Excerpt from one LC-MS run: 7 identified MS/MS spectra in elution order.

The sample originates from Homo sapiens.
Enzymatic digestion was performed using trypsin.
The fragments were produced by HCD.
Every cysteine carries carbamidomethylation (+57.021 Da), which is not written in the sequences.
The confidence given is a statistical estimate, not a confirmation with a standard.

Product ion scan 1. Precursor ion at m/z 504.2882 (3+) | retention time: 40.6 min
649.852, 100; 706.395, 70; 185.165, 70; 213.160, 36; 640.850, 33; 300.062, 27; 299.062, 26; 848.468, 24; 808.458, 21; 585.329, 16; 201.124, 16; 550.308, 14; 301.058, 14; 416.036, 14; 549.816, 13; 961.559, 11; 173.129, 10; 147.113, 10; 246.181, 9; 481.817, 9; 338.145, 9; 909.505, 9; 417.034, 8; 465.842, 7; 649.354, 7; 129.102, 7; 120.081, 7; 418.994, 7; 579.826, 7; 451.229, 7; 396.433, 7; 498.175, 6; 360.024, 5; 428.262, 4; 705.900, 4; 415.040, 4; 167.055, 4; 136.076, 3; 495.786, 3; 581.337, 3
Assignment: VLQ[Deamidated]AHISDTSVIVK
How sure: near certain
Mods: deamidation on Q3
Chemical formula: C67H115N17O22
Theoretical neutral mass: 1509.8403 Da
Taxon: Homo sapiens
Neutral mass: 1509.843 Da
Fragment matches:
649.852, 100 y12++; 706.395, 70 y13++; 185.165, 70 a2+; 213.160, 36 b2+; 640.850, 33 y12-H2O++; 300.062, 27 ?; 299.062, 26 ?; 848.468, 24 y8+; 808.458, 21 ?; 585.329, 16 y11++; 201.124, 16 int IS; 550.308, 14 ?; 301.058, 14 ?; 416.036, 14 ?; 549.816, 13 y10++; 961.559, 11 y9+; 173.129, 10 int IS-CO; 147.113, 10 y1+; 246.181, 9 y2+; 481.817, 9 ?; 338.145, 9 int Q[Deamidated]AH; 909.505, 9 ?; 417.034, 8 ?; 465.842, 7 ?; 649.354, 7 ?; 129.102, 7 y1-H2O+; 120.081, 7 ?; 418.994, 7 ?; 579.826, 7 ?; 451.229, 7 int LQ[Deamidated]AH; 396.433, 7 ?; 498.175, 6 ?; 360.024, 5 ?; 428.262, 4 ?; 705.900, 4 ?; 415.040, 4 ?; 167.055, 4 ?; 136.076, 3 ?; 495.786, 3 ?; 581.337, 3 ?

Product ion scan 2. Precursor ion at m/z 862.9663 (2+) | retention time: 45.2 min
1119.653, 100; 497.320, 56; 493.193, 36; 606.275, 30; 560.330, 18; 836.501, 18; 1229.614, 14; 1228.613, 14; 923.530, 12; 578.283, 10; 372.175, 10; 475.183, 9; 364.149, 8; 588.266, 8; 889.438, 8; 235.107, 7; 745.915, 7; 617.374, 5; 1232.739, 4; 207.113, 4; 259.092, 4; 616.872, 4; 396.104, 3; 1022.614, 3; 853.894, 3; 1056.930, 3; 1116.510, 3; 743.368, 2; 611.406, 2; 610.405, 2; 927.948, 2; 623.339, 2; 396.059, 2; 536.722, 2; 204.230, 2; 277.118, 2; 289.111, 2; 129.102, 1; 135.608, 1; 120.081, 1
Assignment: SFEELPVSPEIPPRK
How sure: near certain
Mods: none
Chemical formula: C79H125N19O24
Theoretical neutral mass: 1723.9145 Da
Taxon: Homo sapiens
Neutral mass: 1723.918 Da
Fragment matches:
1119.653, 100 y10+; 497.320, 56 y4+; 493.193, 36 b4+; 606.275, 30 b5+; 560.330, 18 y10++; 836.501, 18 y7+; 1229.614, 14 b11+ 13C; 1228.613, 14 b11+; 923.530, 12 y8+; 578.283, 10 a5+; 372.175, 10 int EEL; 475.183, 9 b4-H2O+; 364.149, 8 b3+; 588.266, 8 b5-H2O+; 889.438, 8 b8+; 235.107, 7 b2+; 745.915, 7 y13++; 617.374, 5 y11++ 13C; 1232.739, 4 y11+; 207.113, 4 a2+; 259.092, 4 int EE; 616.872, 4 y11++; 396.104, 3 ?; 1022.614, 3 ?; 853.894, 3 ?; 1056.930, 3 ?; 1116.510, 3 ?; 743.368, 2 ?; 611.406, 2 ?; 610.405, 2 y5+; 927.948, 2 ?; 623.339, 2 int PVSPEI; 396.059, 2 ?; 536.722, 2 ?; 204.230, 2 ?; 277.118, 2 int FE; 289.111, 2 ?; 129.102, 1 y1-H2O+; 135.608, 1 ?; 120.081, 1 immonium F

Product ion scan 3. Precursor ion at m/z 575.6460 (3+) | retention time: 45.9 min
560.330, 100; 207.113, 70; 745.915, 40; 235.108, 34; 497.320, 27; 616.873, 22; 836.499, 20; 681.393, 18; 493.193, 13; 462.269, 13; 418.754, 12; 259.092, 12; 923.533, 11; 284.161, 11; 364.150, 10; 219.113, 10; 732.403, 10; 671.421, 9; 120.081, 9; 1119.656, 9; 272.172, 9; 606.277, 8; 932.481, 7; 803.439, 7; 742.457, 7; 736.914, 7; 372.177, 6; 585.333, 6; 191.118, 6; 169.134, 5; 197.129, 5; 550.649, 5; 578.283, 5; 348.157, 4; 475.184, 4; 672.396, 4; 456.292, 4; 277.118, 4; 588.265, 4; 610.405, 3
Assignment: SFEELPVSPEIPPRK
How sure: near certain
Mods: none
Chemical formula: C79H125N19O24
Theoretical neutral mass: 1723.9145 Da
Taxon: Homo sapiens
Neutral mass: 1723.916 Da
Fragment matches:
560.330, 100 y10++; 207.113, 70 a2+; 745.915, 40 y13++; 235.108, 34 b2+; 497.320, 27 y4+; 616.873, 22 y11++; 836.499, 20 y7+; 681.393, 18 y12++; 493.193, 13 b4+; 462.269, 13 y8++; 418.754, 12 y7++; 259.092, 12 int EE; 923.533, 11 y8+; 284.161, 11 int PVS; 364.150, 10 b3+; 219.113, 10 ?; 732.403, 10 ?; 671.421, 9 ?; 120.081, 9 immonium F; 1119.656, 9 y10+; 272.172, 9 ?; 606.277, 8 b5+; 932.481, 7 ?; 803.439, 7 ?; 742.457, 7 ?; 736.914, 7 y13-H2O++; 372.177, 6 int EEL; 585.333, 6 ?; 191.118, 6 ?; 169.134, 5 int PV-CO; 197.129, 5 int PV; 550.649, 5 ?; 578.283, 5 a5+; 348.157, 4 ?; 475.184, 4 b4-H2O+; 672.396, 4 ?; 456.292, 4 ?; 277.118, 4 int FE; 588.265, 4 b5-H2O+; 610.405, 3 y5+

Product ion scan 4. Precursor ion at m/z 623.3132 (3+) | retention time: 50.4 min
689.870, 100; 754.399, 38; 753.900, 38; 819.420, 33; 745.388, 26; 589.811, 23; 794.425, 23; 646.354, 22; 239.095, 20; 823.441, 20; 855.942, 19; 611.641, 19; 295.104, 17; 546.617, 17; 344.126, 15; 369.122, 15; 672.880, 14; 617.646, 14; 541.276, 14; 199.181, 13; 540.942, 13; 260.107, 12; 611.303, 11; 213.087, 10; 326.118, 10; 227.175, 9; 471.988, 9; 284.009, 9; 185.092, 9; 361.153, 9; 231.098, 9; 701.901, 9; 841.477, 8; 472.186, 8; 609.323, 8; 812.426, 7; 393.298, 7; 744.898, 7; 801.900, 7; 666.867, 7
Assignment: ETMQSLNDRLAGYLEK
How sure: very likely
Mods: none
Chemical formula: C79H130N22O28S
Theoretical neutral mass: 1866.9146 Da
Taxon: Homo sapiens
Neutral mass: 1866.918 Da
Fragment matches:
689.870, 100 y12++; 754.399, 38 y13++ 13C; 753.900, 38 y13++; 819.420, 33 y14++; 745.388, 26 y13-NH3++; 589.811, 23 y10++; 794.425, 23 ?; 646.354, 22 y11++; 239.095, 20 ?; 823.441, 20 ?; 855.942, 19 ?; 611.641, 19 ?; 295.104, 17 ?; 546.617, 17 y14+++; 344.126, 15 b3-H2O+; 369.122, 15 ?; 672.880, 14 ?; 617.646, 14 ?; 541.276, 14 ?; 199.181, 13 ?; 540.942, 13 ?; 260.107, 12 int MQ; 611.303, 11 ?; 213.087, 10 b2-H2O+; 326.118, 10 ?; 227.175, 9 ?; 471.988, 9 ?; 284.009, 9 ?; 185.092, 9 ?; 361.153, 9 int TMQ; 231.098, 9 b2+; 701.901, 9 ?; 841.477, 8 ?; 472.186, 8 b4-H2O+; 609.323, 8 y5+; 812.426, 7 ?; 393.298, 7 ?; 744.898, 7 y13-H2O++; 801.900, 7 ?; 666.867, 7 ?

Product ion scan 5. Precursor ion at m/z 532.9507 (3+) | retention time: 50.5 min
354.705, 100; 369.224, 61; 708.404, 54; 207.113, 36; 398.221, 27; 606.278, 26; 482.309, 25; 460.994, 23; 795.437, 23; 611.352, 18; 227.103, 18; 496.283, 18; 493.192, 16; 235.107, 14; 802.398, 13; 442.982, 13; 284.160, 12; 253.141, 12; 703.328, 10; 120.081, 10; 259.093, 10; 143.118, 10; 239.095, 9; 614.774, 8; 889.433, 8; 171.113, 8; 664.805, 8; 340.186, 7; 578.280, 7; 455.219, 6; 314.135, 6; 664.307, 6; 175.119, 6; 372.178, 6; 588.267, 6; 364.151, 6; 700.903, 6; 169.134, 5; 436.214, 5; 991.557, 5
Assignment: SFEELPVSPEIPPR
How sure: very likely
Mods: none
Chemical formula: C73H113N17O23
Theoretical neutral mass: 1595.8195 Da
Taxon: Homo sapiens
Neutral mass: 1595.830 Da
Fragment matches:
354.705, 100 y6++; 369.224, 61 y3+; 708.404, 54 y6+; 207.113, 36 a2+; 398.221, 27 y7++; 606.278, 26 b5+; 482.309, 25 y4+; 460.994, 23 ?; 795.437, 23 y7+; 611.352, 18 y5+; 227.103, 18 int PE; 496.283, 18 y9++; 493.192, 16 b4+; 235.107, 14 b2+; 802.398, 13 b7+; 442.982, 13 ?; 284.160, 12 int PVS; 253.141, 12 ?; 703.328, 10 b6+; 120.081, 10 immonium F; 259.093, 10 int EE; 143.118, 10 ?; 239.095, 9 ?; 614.774, 8 ?; 889.433, 8 b8+; 171.113, 8 ?; 664.805, 8 ?; 340.186, 7 int ELP; 578.280, 7 a5+; 455.219, 6 ?; 314.135, 6 int SPE; 664.307, 6 ?; 175.119, 6 y1+; 372.178, 6 int EEL; 588.267, 6 b5-H2O+; 364.151, 6 b3+; 700.903, 6 ?; 169.134, 5 ?; 436.214, 5 ?; 991.557, 5 y9+

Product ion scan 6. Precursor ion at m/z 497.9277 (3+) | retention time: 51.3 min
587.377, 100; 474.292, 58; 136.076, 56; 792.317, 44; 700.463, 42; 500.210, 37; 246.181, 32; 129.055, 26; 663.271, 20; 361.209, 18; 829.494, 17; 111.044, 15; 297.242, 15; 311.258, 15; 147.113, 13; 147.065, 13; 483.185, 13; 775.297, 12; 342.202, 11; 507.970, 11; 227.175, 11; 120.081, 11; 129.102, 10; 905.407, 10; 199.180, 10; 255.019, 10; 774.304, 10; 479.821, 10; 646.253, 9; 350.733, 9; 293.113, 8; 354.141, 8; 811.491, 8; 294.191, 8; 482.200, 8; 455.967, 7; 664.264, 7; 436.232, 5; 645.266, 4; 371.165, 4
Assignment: QNQEYEILLDVK
How sure: near certain
Mods: none
Chemical formula: C66H106N16O23
Theoretical neutral mass: 1490.7617 Da
Taxon: Homo sapiens
Neutral mass: 1490.761 Da
Fragment matches:
587.377, 100 y5+; 474.292, 58 y4+; 136.076, 56 immonium Y; 792.317, 44 b6+; 700.463, 42 y6+; 500.210, 37 b4+; 246.181, 32 y2+; 129.055, 26 ?; 663.271, 20 b5+; 361.209, 18 y3+; 829.494, 17 ?; 111.044, 15 ?; 297.242, 15 ?; 311.258, 15 ?; 147.113, 13 y1+; 147.065, 13 ?; 483.185, 13 b4-NH3+; 775.297, 12 ?; 342.202, 11 int LLD; 507.970, 11 ?; 227.175, 11 int IL; 120.081, 11 ?; 129.102, 10 y1-H2O+; 905.407, 10 b7+; 199.180, 10 int IL-CO; 255.019, 10 ?; 774.304, 10 b6-H2O+; 479.821, 10 ?; 646.253, 9 b5-NH3+; 350.733, 9 y6++; 293.113, 8 int EY; 354.141, 8 b3-NH3+; 811.491, 8 y7-H2O+; 294.191, 8 y5++; 482.200, 8 b4-H2O+; 455.967, 7 ?; 664.264, 7 ?; 436.232, 5 ?; 645.266, 4 b5-H2O+; 371.165, 4 b3+

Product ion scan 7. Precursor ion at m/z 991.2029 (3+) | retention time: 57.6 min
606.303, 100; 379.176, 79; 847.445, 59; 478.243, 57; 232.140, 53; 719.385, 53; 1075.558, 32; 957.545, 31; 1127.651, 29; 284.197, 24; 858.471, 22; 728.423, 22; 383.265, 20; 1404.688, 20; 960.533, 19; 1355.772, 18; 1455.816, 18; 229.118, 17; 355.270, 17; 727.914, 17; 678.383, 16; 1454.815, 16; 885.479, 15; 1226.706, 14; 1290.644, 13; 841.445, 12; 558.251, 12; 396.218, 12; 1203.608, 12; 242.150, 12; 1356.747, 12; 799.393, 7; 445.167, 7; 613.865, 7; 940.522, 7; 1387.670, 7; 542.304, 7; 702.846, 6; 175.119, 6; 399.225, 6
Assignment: LGLVFDNVVGIVEVINSQDIQIQVM[Oxidation]GR
How sure: near certain
Mods: oxidation on M25
Chemical formula: C131H219N35O41S
Theoretical neutral mass: 2970.5848 Da
Taxon: Homo sapiens
Neutral mass: 2970.587 Da
Fragment matches:
606.303, 100 y5+; 379.176, 79 y3+; 847.445, 59 y7+; 478.243, 57 y4+; 232.140, 53 y2+; 719.385, 53 y6+; 1075.558, 32 y9+; 957.545, 31 b9+; 1127.651, 29 b11+; 284.197, 24 b3+; 858.471, 22 b8+; 728.423, 22 ?; 383.265, 20 b4+; 1404.688, 20 y12+; 960.533, 19 y8+; 1355.772, 18 b13+; 1455.816, 18 b14+ 13C; 229.118, 17 int VE; 355.270, 17 a4+; 727.914, 17 ?; 678.383, 16 ?; 1454.815, 16 b14+; 885.479, 15 ?; 1226.706, 14 b12+; 1290.644, 13 y11+; 841.445, 12 b8-NH3+; 558.251, 12 ?; 396.218, 12 ?; 1203.608, 12 y10+; 242.150, 12 int IQ; 1356.747, 12 ?; 799.393, 7 ?; 445.167, 7 int NSQD; 613.865, 7 ?; 940.522, 7 b9-NH3+; 1387.670, 7 y12-NH3+; 542.304, 7 y5-CH4SO+; 702.846, 6 y12++; 175.119, 6 y1+; 399.225, 6 int GIVE